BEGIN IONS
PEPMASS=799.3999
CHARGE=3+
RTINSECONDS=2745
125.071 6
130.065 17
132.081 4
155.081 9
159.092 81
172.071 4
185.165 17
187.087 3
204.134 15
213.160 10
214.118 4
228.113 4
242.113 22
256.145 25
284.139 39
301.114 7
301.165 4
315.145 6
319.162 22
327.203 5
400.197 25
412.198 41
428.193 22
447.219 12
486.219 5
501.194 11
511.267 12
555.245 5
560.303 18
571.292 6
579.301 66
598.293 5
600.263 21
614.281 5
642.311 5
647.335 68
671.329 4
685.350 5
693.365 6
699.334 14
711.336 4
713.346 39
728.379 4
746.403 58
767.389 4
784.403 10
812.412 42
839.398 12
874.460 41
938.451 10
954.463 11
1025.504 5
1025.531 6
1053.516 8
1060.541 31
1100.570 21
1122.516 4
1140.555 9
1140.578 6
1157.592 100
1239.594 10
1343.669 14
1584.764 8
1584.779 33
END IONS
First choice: IVNGEEAVPGSWPWQVSLQDK(+57.02), medium, 70% / IVNGEEAVPGSWPWQVSLQD(+57.02)K, very low, 5%
Precursor neutral mass: 2395.178 Da
Annotated peaks for the leading candidate:
- int. PG, 155.08
- immonium W, 159.09
- int. NG, 172.07
- a2, 185.17
- y1, 204.13
- b2, 213.16
- int. VN, 214.12
- int. PGS, 242.11
- int. WP-CO, 256.15
- int. WP, 284.14
- int. NGE, 301.11
- int. WQ, 315.15
- y2, 319.16
- b3, 327.20
- int. PWQ, 412.20
- int. PGSW, 428.19
- y3, 447.22
- int. PWQV, 511.27
- y4, 560.30
- y9++, 579.30
- int. PWQVS, 598.29
- b6, 642.31
- y5, 647.34
- a7, 685.35
- b7, 713.35
- y6, 746.40
- b8, 812.41
- y7, 874.46
- a11, 1025.53
- b11, 1053.52
- y8, 1060.54
- y9, 1157.59
- b12, 1239.59
- y10, 1343.67
- y13, 1584.78

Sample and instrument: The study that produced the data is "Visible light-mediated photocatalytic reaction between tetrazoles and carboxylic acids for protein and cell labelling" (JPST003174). The protease used was trypsin. Which fragmentation method? HCD.